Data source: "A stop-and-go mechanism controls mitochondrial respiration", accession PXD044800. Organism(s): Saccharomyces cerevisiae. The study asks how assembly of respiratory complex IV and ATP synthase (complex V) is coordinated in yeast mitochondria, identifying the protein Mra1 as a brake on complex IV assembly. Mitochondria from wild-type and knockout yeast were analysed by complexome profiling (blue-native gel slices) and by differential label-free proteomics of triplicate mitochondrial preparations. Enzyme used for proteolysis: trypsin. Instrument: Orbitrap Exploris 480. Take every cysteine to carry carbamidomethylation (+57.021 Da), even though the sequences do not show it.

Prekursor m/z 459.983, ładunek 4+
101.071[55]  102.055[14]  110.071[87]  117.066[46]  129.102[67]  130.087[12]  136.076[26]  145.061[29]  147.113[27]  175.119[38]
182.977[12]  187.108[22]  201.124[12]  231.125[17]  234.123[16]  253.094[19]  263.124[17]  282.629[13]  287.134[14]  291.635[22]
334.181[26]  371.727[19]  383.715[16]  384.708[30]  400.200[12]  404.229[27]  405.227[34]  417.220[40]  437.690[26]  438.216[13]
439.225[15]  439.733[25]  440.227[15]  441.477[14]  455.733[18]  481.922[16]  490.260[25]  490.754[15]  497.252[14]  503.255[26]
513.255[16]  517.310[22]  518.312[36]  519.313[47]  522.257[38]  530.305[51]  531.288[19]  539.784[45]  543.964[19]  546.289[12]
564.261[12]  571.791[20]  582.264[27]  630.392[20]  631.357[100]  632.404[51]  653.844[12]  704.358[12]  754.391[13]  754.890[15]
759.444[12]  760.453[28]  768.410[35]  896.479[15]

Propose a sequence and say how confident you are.
GSGKHDLVM(ox)QHTLQNR
Conf.: 99%

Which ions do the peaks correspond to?
- Q immonium, 101.071
- H immonium, 110.071
- a(2), 117.066
- b(2), 145.061
- y(1), 175.119
- b(5)^2+, 234.123
- internal-HD, 253.094
- b(6)-H2O^2+, 282.629
- b(6)^2+, 291.635
- y(6)^2+, 384.708
- y(3)-NH3, 400.200
- y(3), 417.220
- y(7)-H2O^2+, 439.733
- y(7)-NH3^2+, 440.227
- parent-NH3^4+, 455.733
- y(8)-CH4SO^2+, 490.260
- y(12)^3+, 503.255
- y(8)-H2O^2+, 513.255
- y(8)^2+, 522.257
- y(4), 530.305
- y(9)^2+, 571.791
- b(6), 582.264
- y(5), 631.357
- y(6), 768.410
- y(7), 896.479

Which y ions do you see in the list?
y1, y3, y4, y5, y6, y7, y8, y9 and y12.

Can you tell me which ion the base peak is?
The signal at m/z 631.357 corresponds to y(5), namely the last 5 residues (TLQNR), charge 1+.

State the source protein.
Mitochondrial escape protein 2 (YME2, P32843), residues 390 to 405.

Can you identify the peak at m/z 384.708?
m/z 384.708, ion y(6)^2+, the last 6 residues (HTLQNR), charge 2+.